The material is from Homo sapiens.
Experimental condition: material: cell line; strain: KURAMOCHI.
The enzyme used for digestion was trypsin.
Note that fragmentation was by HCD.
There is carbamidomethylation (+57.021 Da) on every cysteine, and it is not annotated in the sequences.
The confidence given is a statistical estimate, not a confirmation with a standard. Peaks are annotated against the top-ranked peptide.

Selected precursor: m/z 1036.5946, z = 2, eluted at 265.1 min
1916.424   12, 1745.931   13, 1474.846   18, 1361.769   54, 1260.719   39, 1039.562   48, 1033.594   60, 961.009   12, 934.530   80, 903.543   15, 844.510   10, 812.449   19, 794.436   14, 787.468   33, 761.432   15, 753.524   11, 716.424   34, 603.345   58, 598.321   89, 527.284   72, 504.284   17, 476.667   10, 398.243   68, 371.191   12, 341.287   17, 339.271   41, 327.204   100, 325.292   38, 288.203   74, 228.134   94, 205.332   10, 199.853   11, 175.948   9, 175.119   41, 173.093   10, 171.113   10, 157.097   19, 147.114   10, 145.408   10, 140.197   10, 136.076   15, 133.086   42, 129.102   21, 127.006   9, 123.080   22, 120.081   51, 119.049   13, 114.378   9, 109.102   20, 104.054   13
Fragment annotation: [(120.081, "Imm-F"), (129.102, "a1"), (157.097, "b1"), (171.113, "int AV"), (175.119, "y1"), (228.134, "b2"), (288.203, "y2"), (327.204, "b3"), (371.191, "int AVAE"), (398.243, "b4"), (504.284, "y4"), (527.284, "b5"), (598.321, "b6"), (603.345, "y5"), (716.424, "y6"), (787.468, "y7"), (794.436, "b8-H2O"), (812.449, "b8"), (934.530, "y8"), (1033.594, "y9"), (1039.562, "b10"), (1260.719, "y11"), (1361.769, "y12"), (1474.846, "y13")]
Possible peptides: {"(carb)-LAVAEALTNLVFALVTDLR": "99%"}
Molecular formula: C94H158N24O28; Monoisotopic mass: 2071.1677 Da; Explained intensity: 73%; Bond coverage: 16 of 18; Source protein: Phosphoribosylformylglycinamidine synthase (PFAS, O15067); Position in protein: 742-760; Protein's organism: Homo sapiens; Precursor neutral mass: 2071.175 Da; Order not shown by the fragments: N9-L10, T16-D17